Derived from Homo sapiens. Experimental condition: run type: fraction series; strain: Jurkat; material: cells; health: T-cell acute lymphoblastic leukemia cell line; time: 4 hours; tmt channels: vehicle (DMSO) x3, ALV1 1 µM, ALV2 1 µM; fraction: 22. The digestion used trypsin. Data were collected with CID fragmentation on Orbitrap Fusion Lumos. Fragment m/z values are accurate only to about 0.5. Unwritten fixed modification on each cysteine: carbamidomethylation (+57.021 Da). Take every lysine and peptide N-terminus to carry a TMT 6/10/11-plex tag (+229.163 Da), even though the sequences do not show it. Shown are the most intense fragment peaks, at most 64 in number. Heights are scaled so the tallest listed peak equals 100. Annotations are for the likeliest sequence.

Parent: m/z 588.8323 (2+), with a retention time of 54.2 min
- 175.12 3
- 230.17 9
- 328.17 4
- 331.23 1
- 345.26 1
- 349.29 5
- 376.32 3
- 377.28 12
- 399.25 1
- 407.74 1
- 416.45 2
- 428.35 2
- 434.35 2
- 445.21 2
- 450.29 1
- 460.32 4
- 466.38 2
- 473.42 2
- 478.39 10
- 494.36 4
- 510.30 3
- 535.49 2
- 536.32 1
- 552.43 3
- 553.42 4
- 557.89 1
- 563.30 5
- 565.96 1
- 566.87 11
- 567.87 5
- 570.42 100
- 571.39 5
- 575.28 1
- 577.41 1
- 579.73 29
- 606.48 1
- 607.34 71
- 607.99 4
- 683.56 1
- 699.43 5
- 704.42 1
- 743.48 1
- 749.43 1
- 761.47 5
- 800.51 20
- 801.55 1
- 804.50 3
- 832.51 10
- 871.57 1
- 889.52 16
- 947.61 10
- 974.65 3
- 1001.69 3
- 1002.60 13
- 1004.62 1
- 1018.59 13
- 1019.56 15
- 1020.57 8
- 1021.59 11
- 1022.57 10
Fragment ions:
m/z 175.12: y1 +R
m/z 345.26: y3 +GL
m/z 473.42: y5 +GA
m/z 570.42: y6 +P
m/z 699.43: y7 +E
m/z 800.51: y8 +T
m/z 377.28: b1 +F
m/z 478.39: b2 +T
m/z 607.34: b3 +E
m/z 704.42: b4 +P
m/z 761.47: b5 +G
m/z 832.51: b6 +A
m/z 889.52: b7 +G
m/z 1002.60: b8 +L
m/z 328.17: y3-NH3
m/z 552.43: y6-H2O
m/z 553.42: y6-NH3
m/z 460.32: b2-H2O
m/z 349.29: a1
m/z 804.50: a6
m/z 974.65: a8
m/z 579.73: p-H2O^2+
m/z 571.39: y6 iso1
m/z 801.55: y8 iso1
Best candidate: FTEPGAGLR
Confidence: confident
Mods: only the fixed ones; Calculated mass: 1175.6502 Da; Precursor error: -0.1 ppm; Share of listed intensity explained: 70%; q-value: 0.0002; Taxon: Homo sapiens; Precursor neutral mass: 1175.650 Da; Residues the ladder does not order: none